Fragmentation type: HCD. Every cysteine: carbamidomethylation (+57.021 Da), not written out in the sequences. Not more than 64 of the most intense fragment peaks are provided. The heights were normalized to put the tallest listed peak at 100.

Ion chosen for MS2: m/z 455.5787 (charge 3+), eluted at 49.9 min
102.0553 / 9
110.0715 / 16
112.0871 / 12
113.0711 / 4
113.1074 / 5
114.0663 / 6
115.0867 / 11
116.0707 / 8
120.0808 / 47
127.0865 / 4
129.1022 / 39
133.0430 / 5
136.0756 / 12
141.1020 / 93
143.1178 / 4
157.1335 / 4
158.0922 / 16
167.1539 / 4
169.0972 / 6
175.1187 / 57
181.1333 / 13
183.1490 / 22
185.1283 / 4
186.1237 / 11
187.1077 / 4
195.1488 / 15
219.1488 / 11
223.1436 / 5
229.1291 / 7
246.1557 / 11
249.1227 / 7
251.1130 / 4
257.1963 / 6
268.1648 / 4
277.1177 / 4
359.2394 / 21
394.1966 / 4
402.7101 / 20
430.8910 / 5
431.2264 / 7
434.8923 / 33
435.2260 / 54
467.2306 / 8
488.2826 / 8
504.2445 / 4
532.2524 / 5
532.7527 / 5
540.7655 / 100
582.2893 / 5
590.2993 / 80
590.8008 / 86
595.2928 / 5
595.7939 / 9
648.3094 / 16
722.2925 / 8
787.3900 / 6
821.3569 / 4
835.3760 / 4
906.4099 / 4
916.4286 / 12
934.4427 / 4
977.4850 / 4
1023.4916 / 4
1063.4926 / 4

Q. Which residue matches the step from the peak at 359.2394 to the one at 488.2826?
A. The match is glutamate (E): gap 129.0432, residue mass 129.0426.

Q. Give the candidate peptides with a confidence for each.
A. GKVFERCELAR
Probability correct: 99%

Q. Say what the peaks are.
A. {"540.7655": "y8++", "590.8008": "y9++ 13C", "590.2993": "y9++", "175.1187": "y1+", "120.0808": "immonium F", "359.2394": "y3+", "402.7101": "y6++", "648.3094": "y5+", "158.0922": "y1-NH3+", "112.0871": "immonium R-NH3", "916.4286": "y7-NH3+", "246.1557": "y2+", "186.1237": "b2+", "102.0553": "immonium E", "488.2826": "y4+", "467.2306": "y7++", "229.1291": "y2-NH3+", "249.1227": "internal FE-CO", "787.3900": "y6-NH3+", "257.1963": "a3+", "169.0972": "b2-NH3+", "133.0430": "immonium C(cam)", "532.7527": "y8-NH3++ 13C", "532.2524": "y8-NH3++", "268.1648": "b3-NH3+", "157.1335": "internal LA-CO", "394.1966": "y6-NH3++", "277.1177": "internal FE", "185.1283": "internal LA", "1063.4926": "y8-NH3+"}